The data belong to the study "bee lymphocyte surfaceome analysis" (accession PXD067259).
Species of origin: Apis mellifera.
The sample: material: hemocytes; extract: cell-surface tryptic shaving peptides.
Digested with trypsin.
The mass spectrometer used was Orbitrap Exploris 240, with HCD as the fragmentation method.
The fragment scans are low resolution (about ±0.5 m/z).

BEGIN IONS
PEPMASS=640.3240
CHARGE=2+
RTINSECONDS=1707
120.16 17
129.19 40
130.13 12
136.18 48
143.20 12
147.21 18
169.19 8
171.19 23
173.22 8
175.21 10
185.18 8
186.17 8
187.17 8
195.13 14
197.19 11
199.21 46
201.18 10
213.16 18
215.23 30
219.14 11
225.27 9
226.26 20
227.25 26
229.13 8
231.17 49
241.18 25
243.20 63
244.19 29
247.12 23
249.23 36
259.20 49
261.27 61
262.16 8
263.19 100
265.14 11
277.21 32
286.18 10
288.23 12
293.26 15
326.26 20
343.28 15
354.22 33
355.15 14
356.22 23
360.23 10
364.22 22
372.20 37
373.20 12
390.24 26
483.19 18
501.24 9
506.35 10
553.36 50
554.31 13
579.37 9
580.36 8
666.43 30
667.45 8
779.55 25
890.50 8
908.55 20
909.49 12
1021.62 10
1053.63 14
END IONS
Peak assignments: y1-H2O (129.19), Imm-Y (136.18), y1 (147.21), a2 (231.17), b2-H2O (241.18), y2-H2O (243.20), b2 (259.20), y2 (261.27), b3-H2O (354.22), b3 (372.20), b3 M+1 (373.20), y3 (390.24), b4 (501.24), y4 (553.36), y4 M+1 (554.31), y5 (666.43), y5 M+1 (667.45), y6 (779.55), b7 (890.50), y7 (908.55), y7 M+1 (909.49), y8 (1021.62)
Peptide candidates: {"EEIELLYENK": "99%"}
Formula: C57H90N12O21
Calculated monoisotopic mass: 1278.6343 Da
Matched intensity: 46%
Bond coverage: 8 of 9
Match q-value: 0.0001
Protein match: Lamin-C isoform X1 (LOC413222, A0A7M7IPV2)
Organism: Apis mellifera
Order not shown by the fragments: none